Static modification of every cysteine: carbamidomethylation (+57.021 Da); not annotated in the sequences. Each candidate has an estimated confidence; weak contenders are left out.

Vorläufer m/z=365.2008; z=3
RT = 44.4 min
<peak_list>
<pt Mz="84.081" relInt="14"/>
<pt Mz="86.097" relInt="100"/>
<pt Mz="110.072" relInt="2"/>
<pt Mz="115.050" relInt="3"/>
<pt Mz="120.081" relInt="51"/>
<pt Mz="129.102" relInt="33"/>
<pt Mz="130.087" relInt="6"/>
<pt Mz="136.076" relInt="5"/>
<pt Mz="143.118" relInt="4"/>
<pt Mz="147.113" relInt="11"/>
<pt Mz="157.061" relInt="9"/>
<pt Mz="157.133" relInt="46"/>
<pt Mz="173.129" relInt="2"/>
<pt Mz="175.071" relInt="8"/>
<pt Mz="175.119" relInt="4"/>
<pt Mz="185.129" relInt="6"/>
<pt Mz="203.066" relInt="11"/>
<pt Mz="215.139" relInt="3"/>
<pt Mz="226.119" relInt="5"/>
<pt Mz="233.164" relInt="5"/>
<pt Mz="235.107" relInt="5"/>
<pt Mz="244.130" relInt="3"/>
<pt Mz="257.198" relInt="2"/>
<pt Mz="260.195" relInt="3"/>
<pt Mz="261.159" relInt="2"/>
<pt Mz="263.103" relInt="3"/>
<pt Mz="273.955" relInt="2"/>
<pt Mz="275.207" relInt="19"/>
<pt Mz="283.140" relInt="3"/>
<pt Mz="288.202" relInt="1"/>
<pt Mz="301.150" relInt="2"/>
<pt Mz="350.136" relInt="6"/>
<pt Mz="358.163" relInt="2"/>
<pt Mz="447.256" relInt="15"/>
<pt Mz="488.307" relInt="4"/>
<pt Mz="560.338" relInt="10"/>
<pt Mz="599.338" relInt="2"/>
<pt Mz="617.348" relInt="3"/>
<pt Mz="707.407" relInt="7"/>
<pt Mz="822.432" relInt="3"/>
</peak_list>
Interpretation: AISDFLGDKK
Posterior probability: 99%
PTMs: none
Chemical formula: C49H80N12O16
Theoretical neutral mass: 1092.5815 Da
Backbone bonds with an ion: 7 of 9
Marked peaks:
  84.081 immonium K-NH3
  86.097 immonium L/I
  120.081 immonium F
  129.102 y(1)-H2O
  130.087 y(1)-NH3
  147.113 y(1)
  157.133 a(2)
  175.071 int(SD-CO)
  185.129 b(2)
  203.066 int(SD)
  233.164 int(FL-CO)
  235.107 int(DF-CO)
  244.130 int(DK)
  257.198 y(2)-H2O
  261.159 int(FL)
  263.103 int(DF)
  275.207 y(2)
  301.150 int(GDK)
  350.136 int(SDF)
  447.256 y(4)
  560.338 y(5)
  707.407 y(6)
  822.432 y(7)

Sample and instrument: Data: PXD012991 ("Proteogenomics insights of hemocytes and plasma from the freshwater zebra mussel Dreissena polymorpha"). The analysed material came from Dreissena polymorpha. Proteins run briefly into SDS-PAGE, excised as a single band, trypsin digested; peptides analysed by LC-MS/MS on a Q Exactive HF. Protein cleavage by trypsin.